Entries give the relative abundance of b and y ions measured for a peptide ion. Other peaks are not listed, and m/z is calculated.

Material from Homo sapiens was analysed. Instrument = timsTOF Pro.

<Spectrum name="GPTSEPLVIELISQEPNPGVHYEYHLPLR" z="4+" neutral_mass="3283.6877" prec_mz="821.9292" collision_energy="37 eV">
<mz_values>385.256 682.341 740.888 781.409 797.910 798.462 846.436 894.493 910.958 927.505 974.987 1018.503 1023.536 1090.568 1136.620 1227.627 1249.704 1499.253</mz_values>
<intensity_values>38 16 69 82 57 57 100 74 60 57 74 70 36 55 42 27 30 42</intensity_values>
<ion>"y3+" "b7+" "y12++" "b8+" "y13++" "y6+" "y14++" "b9+" "y15++" "y7+" "y16++" "y17++" "b10+" "y8+" "b11+" "y9+" "b12+" "b27++"</ion>
</Spectrum>

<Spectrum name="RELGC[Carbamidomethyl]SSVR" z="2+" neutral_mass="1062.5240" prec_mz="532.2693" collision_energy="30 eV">
<mz_values>399.235 456.257 616.287 665.304 703.319 778.388 790.351 889.420 907.430</mz_values>
<intensity_values>100 62 67 51 51 85 70 69 48</intensity_values>
<ion>"b3+" "b4+" "b5+" "y6+" "b6+" "y7+" "b7+" "b8+" "y8+"</ion>
</Spectrum>

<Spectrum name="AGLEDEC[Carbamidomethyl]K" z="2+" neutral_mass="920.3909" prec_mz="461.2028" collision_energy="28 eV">
<mz_values>307.143 436.186 551.213 680.256 793.340 850.361</mz_values>
<intensity_values>17 7 28 100 19 15</intensity_values>
<ion>"y2+" "y3+" "y4+" "y5+" "y6+" "y7+"</ion>
</Spectrum>

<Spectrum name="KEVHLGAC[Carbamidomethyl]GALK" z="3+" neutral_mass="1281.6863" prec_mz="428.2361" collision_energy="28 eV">
<mz_values>258.145 260.197 331.234 357.213 368.211 388.255 448.226 463.747 494.272 548.286 607.356 619.323 664.378 676.345 735.415 789.429 926.488 952.467 1023.504</mz_values>
<intensity_values>78 63 27 38 100 87 59 34 60 41 40 35 30 53 25 76 18 29 19</intensity_values>
<ion>"b2+" "y2+" "y3+" "b3+" "b7++" "y4+" "b8++" "y9++" "b4+" "y5+" "b5+" "y6+" "b6+" "y7+" "b7+" "y8+" "y9+" "b9+" "b10+"</ion>
</Spectrum>

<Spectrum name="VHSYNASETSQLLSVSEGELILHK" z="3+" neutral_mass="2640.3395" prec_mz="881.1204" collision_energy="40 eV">
<mz_values>397.256 405.248 513.285 602.765 659.307 759.342 759.365 808.899 809.488 877.488 888.385 938.531 989.432 1025.563 1076.464 1078.066 1124.631 1159.597 1203.113 1204.523 1211.663</mz_values>
<intensity_values>54 64 72 100 63 44 60 41 29 78 79 54 37 54 46 69 47 42 23 54 53</intensity_values>
<ion>"y3+" "y7++" "y9++" "b11++" "b12++" "b7+" "b14++" "b15++" "y7+" "y16++" "b8+" "y8+" "b9+" "y9+" "b10+" "y20++" "y10+" "y21++" "y22++" "b11+" "y11+"</ion>
</Spectrum>

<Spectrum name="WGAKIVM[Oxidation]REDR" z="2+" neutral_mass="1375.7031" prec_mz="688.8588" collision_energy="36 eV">
<mz_values>443.240 575.290 722.325 802.428 821.393 1087.572 1133.609</mz_values>
<intensity_values>30 39 49 48 100 14 29</intensity_values>
<ion>"b4+" "y4+" "y5+" "b7+" "y6+" "b9+" "y9+"</ion>
</Spectrum>

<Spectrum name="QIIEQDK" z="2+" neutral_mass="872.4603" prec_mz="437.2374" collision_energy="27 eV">
<mz_values>262.140 390.198 519.241 632.325 727.362 745.409</mz_values>
<intensity_values>100 78 37 41 28 60</intensity_values>
<ion>"y2+" "y3+" "y4+" "y5+" "b6+" "y6+"</ion>
</Spectrum>

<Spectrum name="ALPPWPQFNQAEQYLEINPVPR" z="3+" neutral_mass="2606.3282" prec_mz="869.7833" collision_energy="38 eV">
<mz_values>272.172 468.293 469.277 565.313 582.336 614.838 662.366 679.359 695.420 790.425 824.462 835.928 937.493 937.547 1022.018 1100.610 1357.711</mz_values>
<intensity_values>50 100 44 47 39 58 46 55 25 24 81 49 27 28 38 78 35</intensity_values>
<ion>"y2+" "y4+" "y8++" "b5+" "y5+" "y10++" "b6+" "y11++" "y6+" "b7+" "y7+" "y14++" "b8+" "y8+" "y17++" "y9+" "y11+"</ion>
</Spectrum>

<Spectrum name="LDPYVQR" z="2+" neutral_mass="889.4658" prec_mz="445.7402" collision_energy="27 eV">
<mz_values>303.178 402.246 565.309 662.362 716.361 777.389</mz_values>
<intensity_values>30 96 100 33 32 47</intensity_values>
<ion>"y2+" "y3+" "y4+" "y5+" "b6+" "y6+"</ion>
</Spectrum>

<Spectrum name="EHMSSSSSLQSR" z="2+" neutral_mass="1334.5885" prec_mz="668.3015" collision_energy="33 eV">
<mz_values>267.109 764.390 851.422 938.454 1069.494</mz_values>
<intensity_values>100 60 13 25 26</intensity_values>
<ion>"b2+" "y7+" "y8+" "y9+" "y10+"</ion>
</Spectrum>